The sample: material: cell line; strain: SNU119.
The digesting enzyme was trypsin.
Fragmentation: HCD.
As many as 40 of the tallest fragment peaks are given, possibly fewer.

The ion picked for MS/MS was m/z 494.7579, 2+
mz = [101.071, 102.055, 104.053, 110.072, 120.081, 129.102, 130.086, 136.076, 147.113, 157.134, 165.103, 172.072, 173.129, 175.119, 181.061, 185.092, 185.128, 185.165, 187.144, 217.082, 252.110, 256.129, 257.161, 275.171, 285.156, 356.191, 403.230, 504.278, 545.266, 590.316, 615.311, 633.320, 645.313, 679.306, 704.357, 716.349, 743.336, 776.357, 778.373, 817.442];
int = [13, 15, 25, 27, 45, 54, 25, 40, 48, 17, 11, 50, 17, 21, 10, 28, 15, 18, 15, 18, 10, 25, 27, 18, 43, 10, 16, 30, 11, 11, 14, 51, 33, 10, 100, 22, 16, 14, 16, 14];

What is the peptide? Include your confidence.
(+43.01)-GALAETGAGAK
Estimated confidence: 99%

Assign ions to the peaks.
102.055  immonium E
129.102  y1-18
130.086  y1-17
147.113  y1
157.134  int(AL-28)
172.072  b2
185.128  int(AL)
257.161  a3
275.171  y3
285.156  b3
356.191  b4
403.230  y5
504.278  y6
615.311  y7-18
633.320  y7
704.357  y8
817.442  y9